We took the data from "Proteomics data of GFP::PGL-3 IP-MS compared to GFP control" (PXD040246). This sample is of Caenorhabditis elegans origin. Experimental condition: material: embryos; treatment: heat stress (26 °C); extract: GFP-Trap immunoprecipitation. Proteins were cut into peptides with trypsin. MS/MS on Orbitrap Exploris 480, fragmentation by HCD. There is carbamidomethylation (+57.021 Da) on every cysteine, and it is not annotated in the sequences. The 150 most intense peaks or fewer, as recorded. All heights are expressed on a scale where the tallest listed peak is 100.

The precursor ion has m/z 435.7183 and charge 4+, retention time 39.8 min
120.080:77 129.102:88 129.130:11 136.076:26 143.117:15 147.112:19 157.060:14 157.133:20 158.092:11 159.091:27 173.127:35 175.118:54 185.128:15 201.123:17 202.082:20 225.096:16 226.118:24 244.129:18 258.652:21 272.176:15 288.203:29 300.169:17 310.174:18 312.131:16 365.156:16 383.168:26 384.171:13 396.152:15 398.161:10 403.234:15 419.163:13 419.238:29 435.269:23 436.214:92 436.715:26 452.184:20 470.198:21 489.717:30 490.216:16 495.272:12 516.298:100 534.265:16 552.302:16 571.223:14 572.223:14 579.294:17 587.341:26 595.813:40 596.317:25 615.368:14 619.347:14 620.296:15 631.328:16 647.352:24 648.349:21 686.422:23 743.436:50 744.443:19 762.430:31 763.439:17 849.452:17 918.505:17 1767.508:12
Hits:
- HSSASLEEHFVPMLR - secure
Elemental formula: C76H118N22O23S | Calculated monoisotopic mass: 1738.8461 Da | Precursor mass error: -1.1 ppm | Explained intensity: 41% | Bond coverage: 11 of 14 | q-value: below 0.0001 | Precursor neutral mass: 1738.844 Da
Peak labels: 120.080 [imm. F], 158.092 [y1-17], 173.127 [internal-SL-28], 175.118 [y1], 201.123 [internal-SL], 225.096 [b2], 258.652 [y4^2], 288.203 [y2], 312.131 [b3], 365.156 [b4-18], 383.168 [b4], 384.171 [b4 iso1], 396.152 [internal-EEH], 419.238 [y3], 452.184 [b5-18], 470.198 [b5], 489.717 [b9^2], 490.216 [b9^2 iso1], 516.298 [y4], 579.294 [y9^2], 615.368 [y5], 762.430 [y6], 763.439 [y6 iso1]